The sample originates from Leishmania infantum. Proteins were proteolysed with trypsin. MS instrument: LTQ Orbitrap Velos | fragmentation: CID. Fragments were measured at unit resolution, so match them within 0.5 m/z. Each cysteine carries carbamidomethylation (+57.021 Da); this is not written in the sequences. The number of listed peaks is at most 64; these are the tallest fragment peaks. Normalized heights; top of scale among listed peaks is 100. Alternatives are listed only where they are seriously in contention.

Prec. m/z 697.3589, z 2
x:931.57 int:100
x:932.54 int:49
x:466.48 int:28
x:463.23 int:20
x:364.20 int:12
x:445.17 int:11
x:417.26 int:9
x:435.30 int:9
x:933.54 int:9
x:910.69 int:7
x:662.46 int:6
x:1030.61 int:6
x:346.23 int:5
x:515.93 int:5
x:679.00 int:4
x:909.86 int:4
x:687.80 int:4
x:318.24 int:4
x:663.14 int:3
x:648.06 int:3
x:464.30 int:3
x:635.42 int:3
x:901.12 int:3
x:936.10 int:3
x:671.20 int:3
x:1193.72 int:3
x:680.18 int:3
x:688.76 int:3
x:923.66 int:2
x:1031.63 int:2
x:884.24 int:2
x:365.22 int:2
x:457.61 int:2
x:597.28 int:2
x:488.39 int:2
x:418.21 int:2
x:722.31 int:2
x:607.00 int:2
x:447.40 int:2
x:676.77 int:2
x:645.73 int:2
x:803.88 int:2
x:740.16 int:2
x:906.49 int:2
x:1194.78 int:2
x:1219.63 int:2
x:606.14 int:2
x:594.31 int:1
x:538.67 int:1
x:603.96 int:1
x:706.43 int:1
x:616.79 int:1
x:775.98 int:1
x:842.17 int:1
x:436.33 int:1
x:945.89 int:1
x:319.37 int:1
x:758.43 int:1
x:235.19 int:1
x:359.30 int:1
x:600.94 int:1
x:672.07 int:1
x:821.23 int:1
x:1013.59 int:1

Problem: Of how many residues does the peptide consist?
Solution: 12 amino acid residues.

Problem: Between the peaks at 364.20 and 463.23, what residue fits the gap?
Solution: A difference of 99.03 is observed; it matches valine (V), residue mass 99.07.

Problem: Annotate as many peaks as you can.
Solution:
* 359.30 = y3 +ALR
* 488.39 = y4 +E
* 635.42 = y5 +F
* 931.57 = y8 +PQA
* 466.48 = y8++
* 1030.61 = y9 +V
* 515.93 = y9++
* 1193.72 = y10 +Y
* 597.28 = y10++
* 364.20 = b3 +EAY
* 463.23 = b4 +V
* 906.49 = b8
* 1219.63 = b11 +EAL
* 346.23 = b3-H2O
* 445.17 = b4-H2O
* 435.30 = a4
* 365.22 = b3 isotope
* 464.30 = b4 isotope
* 932.54 = y8 isotope
* 1031.63 = y9 isotope
* 1194.78 = y10 isotope

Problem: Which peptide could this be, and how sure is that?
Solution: EAYVPQAFEALR
How sure: 99%